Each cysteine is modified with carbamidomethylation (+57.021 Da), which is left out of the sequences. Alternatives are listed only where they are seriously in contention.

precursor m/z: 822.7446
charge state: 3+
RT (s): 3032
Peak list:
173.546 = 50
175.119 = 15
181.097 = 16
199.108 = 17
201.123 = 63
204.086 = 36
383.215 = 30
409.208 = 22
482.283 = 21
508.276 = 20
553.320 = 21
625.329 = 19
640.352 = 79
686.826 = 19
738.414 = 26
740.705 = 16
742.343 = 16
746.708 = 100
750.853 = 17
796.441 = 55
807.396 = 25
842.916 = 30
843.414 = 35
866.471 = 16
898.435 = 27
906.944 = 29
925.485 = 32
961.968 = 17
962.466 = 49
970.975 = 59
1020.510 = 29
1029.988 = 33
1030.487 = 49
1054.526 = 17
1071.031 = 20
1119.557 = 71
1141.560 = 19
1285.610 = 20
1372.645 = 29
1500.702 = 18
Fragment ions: 746.708 -> y22+++, 640.352 -> y6+, 1119.557 -> y22++, 201.123 -> a2+, 970.975 -> y19++, 796.441 -> y8+, 962.466 -> y19-NH3++, 843.414 -> y17++ isotope, 925.485 -> y9+, 383.215 -> y3+, 842.916 -> y17++, 1372.645 -> y14+, 906.944 -> y18++, 1020.510 -> y20++, 898.435 -> y18-NH3++, 807.396 -> y16++, 409.208 -> b4-H2O+, 553.320 -> y5+, 482.283 -> y4+, 508.276 -> b5-H2O+, 1071.031 -> y21++, 1285.610 -> y13+, 686.826 -> y14++, 1141.560 -> y11+, 625.329 -> internal-PTVQQA, 1500.702 -> y15+, 1054.526 -> y10+, 750.853 -> y15++, 961.968 -> y19-H2O++, 199.108 -> internal-PT, 742.343 -> y15-NH3++, 181.097 -> internal-PT-H2O, 175.119 -> y1+
ID: DLPTVQQALQSGSSEEGVSAVAHR (99%)
Calculated monoisotopic mass: 2465.2146 Da
Error: -1.1 ppm
Intensity explained: 82%
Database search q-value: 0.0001
Source protein: V-type proton ATPase subunit a (Tcirg1, Q91W06)
Taxon: Mus musculus
Neutral mass: 2465.212 Da
Residues the ladder does not order: D1-L2, G12-S13, G17-V18, A22-H23

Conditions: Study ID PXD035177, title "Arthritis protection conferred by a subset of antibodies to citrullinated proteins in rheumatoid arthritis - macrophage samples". Organism(s): Mus musculus. Conditions of this sample: material: macrophage protein extract; treatment: LPS stimulation overnight; dose: 500 ng/ml LPS; extract: immunoprecipitation with biotinylated monoclonal antibody. The sample was digested using trypsin. Spectra from Orbitrap Fusion Lumos, fragmentation method HCD.